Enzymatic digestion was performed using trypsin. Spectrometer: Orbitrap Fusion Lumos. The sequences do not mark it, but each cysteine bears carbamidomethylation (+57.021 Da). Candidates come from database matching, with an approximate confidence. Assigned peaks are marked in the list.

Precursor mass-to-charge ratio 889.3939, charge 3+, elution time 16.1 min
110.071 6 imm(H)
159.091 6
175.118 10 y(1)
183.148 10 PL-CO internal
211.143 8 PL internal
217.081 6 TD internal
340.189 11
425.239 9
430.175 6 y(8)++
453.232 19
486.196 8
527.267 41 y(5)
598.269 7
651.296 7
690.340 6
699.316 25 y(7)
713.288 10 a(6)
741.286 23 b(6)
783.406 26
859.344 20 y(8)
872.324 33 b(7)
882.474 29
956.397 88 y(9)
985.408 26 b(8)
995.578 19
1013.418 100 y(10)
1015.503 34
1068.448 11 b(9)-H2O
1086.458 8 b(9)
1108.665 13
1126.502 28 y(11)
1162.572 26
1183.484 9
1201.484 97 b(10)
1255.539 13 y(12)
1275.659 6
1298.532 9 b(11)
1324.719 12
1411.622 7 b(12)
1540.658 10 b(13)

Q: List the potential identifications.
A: {"[+42.0106]-MDSLDHMLTDPLELGPCGDGHGTR": 0.99}